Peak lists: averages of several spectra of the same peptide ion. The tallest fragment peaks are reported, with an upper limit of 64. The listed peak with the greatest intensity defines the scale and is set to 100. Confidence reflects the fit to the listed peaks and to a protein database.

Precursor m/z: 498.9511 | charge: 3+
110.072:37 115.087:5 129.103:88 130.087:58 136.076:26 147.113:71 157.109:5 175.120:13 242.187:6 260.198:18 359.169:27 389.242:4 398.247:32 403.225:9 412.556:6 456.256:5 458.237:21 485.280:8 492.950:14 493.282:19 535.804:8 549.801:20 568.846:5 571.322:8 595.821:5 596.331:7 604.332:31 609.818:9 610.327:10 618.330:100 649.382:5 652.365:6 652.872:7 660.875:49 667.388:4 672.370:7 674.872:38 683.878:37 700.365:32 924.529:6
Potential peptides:
  RSDVIEIREHLK | 99%
Modifications: none; Cleavages seen: 8 of 11; Protein's organism: Escherichia coli; Residues the ladder does not order: R1-D3, I7-R8
Explained peaks:
m/z 147.113: y1+
m/z 260.198: y2+
m/z 398.247: y6++
m/z 924.529: y7+
m/z 568.846: y9++
m/z 359.169: b3+
m/z 458.237: b4+
m/z 571.322: b5+
m/z 700.365: b6+
m/z 485.280: b8++
m/z 549.801: b9++
m/z 618.330: b10++
m/z 674.872: b11++
m/z 129.103: y1-H2O+
m/z 130.087: y1-NH3+
m/z 242.187: y2-H2O+
m/z 389.242: y6-H2O++
m/z 660.875: y11-H2O++
m/z 609.818: b10-NH3++
m/z 672.370: a6+
m/z 492.950: precursor-H2O+++
m/z 493.282: precursor-NH3+++
m/z 110.072: imm(H)
m/z 610.327: b10-NH3++ isotope

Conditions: The sample under study is from Escherichia coli. The spectra were recorded with HCD fragmentation.